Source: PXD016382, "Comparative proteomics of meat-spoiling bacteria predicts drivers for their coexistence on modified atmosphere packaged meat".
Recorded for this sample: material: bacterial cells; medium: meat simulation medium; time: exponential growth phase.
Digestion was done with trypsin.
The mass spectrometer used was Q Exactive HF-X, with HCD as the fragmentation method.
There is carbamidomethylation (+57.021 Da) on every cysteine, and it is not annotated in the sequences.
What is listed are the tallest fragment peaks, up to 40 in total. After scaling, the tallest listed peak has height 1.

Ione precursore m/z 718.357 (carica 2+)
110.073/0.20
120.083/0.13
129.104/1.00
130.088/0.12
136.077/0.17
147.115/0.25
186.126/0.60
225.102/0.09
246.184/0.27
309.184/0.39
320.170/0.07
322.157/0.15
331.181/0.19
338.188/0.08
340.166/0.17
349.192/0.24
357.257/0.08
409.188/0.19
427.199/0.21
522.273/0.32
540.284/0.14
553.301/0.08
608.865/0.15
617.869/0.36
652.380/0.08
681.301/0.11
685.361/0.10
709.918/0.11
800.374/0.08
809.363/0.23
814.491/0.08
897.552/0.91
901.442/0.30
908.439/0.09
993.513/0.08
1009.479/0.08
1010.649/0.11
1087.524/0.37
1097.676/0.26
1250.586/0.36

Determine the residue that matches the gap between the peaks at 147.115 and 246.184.
Measured gap 99.069 versus residue mass 99.068: a match to valine (V).

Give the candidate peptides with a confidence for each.
GKYWTDFYEVK
Certainty: 99%

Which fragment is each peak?
y1 147.12, y2 246.18, y5 685.36, y7 901.44, y8 1087.52, y9 1250.59, b2 186.13, b3 349.19, y1-H2O 129.10, y1-NH3 130.09, b3-H2O 331.18, imm. F 120.08, imm. Y 136.08
Probably mixed in: KPYVVNIEEATVQNDNYR, charge 3, m/z 718.04; its peaks: y2 338.19, y5 681.30, y6 809.36, b7 814.49, y7 908.44, y8 1009.48